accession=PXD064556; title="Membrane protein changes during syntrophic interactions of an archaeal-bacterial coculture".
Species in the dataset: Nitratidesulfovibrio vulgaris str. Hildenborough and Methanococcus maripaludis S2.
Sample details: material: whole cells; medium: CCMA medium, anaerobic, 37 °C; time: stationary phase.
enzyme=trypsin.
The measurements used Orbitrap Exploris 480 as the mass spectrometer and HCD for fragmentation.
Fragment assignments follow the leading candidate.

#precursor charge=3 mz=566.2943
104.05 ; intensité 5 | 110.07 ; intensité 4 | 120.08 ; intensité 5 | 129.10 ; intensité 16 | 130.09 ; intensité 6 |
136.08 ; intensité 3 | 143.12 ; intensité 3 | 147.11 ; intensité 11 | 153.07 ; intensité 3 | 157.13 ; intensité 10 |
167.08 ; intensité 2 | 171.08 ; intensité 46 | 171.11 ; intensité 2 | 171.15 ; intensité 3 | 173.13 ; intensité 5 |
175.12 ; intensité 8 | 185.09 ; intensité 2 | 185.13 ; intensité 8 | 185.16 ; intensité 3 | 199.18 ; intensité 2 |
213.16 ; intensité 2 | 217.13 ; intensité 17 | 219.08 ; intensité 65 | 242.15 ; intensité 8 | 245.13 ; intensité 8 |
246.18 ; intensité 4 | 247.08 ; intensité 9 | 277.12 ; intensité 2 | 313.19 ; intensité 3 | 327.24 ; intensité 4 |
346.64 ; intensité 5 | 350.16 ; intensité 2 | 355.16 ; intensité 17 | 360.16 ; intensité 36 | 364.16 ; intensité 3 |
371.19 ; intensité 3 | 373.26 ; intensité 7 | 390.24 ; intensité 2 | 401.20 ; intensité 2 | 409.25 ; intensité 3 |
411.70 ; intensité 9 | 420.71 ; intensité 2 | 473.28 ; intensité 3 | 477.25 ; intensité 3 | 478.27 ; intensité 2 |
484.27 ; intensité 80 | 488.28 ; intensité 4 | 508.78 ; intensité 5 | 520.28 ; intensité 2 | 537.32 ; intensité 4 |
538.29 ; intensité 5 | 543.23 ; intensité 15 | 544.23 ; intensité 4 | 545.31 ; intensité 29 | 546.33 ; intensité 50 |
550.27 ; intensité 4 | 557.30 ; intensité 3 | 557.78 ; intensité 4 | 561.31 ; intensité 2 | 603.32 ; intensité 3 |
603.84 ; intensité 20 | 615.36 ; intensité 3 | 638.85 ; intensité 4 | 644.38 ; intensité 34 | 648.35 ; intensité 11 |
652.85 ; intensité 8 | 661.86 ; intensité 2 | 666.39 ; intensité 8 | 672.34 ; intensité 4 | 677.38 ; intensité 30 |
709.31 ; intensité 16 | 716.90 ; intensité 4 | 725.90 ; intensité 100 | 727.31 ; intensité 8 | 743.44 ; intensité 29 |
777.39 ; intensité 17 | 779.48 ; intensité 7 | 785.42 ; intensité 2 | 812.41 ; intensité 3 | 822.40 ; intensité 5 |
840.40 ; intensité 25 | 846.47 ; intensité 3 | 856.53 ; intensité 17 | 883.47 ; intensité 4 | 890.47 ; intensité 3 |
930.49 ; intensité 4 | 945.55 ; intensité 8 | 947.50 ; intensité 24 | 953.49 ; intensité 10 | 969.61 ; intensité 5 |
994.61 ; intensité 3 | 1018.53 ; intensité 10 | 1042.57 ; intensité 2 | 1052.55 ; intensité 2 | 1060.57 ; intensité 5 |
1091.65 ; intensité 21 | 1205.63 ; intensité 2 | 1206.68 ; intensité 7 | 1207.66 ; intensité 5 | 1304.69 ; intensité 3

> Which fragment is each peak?
104.05 imm(M), 120.08 imm(F), 129.10 y1-H2O, 130.09 y1-NH3, 136.08 imm(Y), 147.11 y1, 219.08 a2, 246.18 y2, 247.08 b2, 313.19 int PSK, 360.16 int PFD, 390.24 y6^2+, 409.25 y3, 484.27 y12^3+, 520.28 y4-H2O, 537.32 y9-H2O^2+, 538.29 y4, 546.33 y9^2+, 603.84 y10^2+, 666.39 y5, 672.34 int PFDPSK, 677.38 y11^2+, 716.90 y12-H2O^2+, 725.90 y12^2+, 779.48 y6, 1091.65 y9, 1206.68 y10

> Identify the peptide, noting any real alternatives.
DMPFDPSKIKEYVK (very strong)